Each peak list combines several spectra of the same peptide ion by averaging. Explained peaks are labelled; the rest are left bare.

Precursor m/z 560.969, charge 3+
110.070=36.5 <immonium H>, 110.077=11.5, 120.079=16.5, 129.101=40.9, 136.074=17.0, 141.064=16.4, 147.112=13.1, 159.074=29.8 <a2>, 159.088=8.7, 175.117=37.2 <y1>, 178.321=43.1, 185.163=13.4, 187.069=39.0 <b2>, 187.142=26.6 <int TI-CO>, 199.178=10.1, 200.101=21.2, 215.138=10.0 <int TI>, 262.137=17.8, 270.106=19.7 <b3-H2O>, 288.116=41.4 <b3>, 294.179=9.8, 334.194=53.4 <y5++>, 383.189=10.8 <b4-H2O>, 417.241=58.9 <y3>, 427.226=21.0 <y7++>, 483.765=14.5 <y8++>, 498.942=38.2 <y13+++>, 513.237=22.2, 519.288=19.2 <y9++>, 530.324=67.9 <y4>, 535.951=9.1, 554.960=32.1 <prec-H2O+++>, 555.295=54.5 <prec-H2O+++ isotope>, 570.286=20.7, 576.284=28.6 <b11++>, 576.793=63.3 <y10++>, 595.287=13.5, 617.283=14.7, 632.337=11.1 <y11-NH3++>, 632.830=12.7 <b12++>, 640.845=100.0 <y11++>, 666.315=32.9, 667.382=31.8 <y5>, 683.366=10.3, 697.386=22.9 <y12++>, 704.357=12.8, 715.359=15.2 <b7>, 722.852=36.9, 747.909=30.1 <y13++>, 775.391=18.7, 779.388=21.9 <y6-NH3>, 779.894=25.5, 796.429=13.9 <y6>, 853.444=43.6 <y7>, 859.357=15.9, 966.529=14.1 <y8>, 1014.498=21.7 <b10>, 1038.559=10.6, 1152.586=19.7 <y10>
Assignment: GETIKDALGEHILER
Confidence in the match: 0.99
Alternative assignments: none
Mods: none
Elemental formula: C72H121N21O25
Protein: Phosphoenolpyruvate carboxylase (ppc, P00864)
Location: 20-34

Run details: The sample was sourced from Escherichia coli. Frag. method: HCD.